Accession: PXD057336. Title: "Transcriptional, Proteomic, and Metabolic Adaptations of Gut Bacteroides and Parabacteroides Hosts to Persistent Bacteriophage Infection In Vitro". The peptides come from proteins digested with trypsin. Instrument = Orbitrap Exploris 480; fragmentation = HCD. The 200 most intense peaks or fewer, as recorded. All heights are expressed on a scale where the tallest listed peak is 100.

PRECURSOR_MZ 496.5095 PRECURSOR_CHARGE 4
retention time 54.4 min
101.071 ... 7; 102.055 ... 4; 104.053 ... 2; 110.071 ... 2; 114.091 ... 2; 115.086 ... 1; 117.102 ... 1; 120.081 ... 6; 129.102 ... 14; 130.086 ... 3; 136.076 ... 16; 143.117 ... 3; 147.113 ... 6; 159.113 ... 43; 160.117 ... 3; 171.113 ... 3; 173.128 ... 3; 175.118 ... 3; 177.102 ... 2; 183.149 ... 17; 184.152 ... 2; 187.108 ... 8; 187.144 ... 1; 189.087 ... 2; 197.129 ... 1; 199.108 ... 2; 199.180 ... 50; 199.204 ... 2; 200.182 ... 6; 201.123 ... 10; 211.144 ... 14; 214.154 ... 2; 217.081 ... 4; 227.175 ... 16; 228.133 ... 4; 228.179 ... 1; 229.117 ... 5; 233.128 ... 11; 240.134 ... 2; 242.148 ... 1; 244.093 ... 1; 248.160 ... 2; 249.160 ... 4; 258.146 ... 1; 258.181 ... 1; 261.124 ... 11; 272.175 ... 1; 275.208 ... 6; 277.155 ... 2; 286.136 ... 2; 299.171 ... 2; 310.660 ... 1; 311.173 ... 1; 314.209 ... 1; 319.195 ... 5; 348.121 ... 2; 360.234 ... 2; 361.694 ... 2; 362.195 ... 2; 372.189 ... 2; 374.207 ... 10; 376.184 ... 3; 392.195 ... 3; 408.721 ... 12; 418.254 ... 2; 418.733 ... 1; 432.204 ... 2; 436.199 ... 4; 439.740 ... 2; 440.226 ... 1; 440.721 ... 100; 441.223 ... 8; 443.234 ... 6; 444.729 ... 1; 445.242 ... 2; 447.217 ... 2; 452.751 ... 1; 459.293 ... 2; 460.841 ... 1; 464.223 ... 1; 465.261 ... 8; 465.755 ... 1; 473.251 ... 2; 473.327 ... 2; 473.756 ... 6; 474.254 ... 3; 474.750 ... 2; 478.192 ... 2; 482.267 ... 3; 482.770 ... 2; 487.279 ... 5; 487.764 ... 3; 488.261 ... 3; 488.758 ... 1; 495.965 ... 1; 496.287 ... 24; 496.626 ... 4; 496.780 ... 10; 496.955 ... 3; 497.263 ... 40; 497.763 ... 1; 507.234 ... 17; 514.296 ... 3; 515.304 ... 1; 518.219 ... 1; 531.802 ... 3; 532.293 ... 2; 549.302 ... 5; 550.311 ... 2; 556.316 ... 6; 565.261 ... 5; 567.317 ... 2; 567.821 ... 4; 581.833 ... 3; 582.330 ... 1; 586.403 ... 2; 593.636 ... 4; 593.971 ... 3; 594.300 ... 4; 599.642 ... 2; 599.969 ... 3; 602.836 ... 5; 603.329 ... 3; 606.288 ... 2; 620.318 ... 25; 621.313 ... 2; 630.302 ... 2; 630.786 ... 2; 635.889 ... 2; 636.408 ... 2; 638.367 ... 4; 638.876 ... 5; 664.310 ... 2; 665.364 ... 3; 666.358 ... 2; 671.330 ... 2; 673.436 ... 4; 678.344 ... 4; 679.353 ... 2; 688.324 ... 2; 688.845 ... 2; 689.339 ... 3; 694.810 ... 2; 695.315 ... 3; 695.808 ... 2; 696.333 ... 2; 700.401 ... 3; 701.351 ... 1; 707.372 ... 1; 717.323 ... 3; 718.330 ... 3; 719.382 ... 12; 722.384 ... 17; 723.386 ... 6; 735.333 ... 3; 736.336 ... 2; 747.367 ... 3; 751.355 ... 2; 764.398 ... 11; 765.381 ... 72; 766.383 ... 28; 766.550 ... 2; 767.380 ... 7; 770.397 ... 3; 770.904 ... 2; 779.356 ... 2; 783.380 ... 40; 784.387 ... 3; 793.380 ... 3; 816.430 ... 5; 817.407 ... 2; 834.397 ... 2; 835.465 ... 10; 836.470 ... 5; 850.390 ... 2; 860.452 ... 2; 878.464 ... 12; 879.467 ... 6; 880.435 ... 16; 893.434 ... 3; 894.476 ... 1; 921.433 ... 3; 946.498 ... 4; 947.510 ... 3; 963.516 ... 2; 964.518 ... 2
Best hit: SVEKDGYAAVQLGFQDKK
Estimated confidence: 99%
Elemental formula: C88H139N23O29 | Monoisotopic mass: 1982.0109 Da | Mass error: -1.0 ppm | Share of listed intensity explained: 20% | Cleavages seen: 12 of 17 | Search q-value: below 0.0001 | Protein: Large ribosomal subunit protein uL3 (rplC, A0A139L2X3) | Position in protein: 39-56
Peak labels:
147.11 → y1 +K
275.21 → y2 +K
665.36 → y5 +FQD
722.38 → y6 +G
361.69 → y6^2
835.47 → y7 +L
963.52 → y8 +Q
482.27 → y8^2
531.80 → y9^2 +V
567.32 → y10^2 +A
602.84 → y11^2 +A
770.40 → y14^2 +DGY
599.64 → y16^3 +EK
474.75 → y17^4 +V
187.11 → b2 +SV
779.36 → b7
850.39 → b8 +A
921.43 → b9 +A
129.10 → y1-H2O
130.09 → y1-NH3
258.18 → y2-NH3
946.50 → y8-NH3
473.76 → y8-NH3^2
159.11 → a2
893.43 → a9
101.07 → imm. Q
102.06 → imm. E
120.08 → imm. F
136.08 → imm. Y
160.12 → a2 13C
362.20 → y6^2 13C
474.25 → y8-NH3^2 13C
482.77 → y8^2 13C
723.39 → y6 13C
770.90 → y14^2 13C
836.47 → y7 13C
947.51 → y8-NH3 13C
964.52 → y8 13C
Looks chimeric with: LPYLANM(+15.99)R/2 at m/z 497.26, with y1 175.12, b2 211.14, b3 374.21, y3 436.20, y4 507.23, y5 620.32, y6 783.38, y7 880.44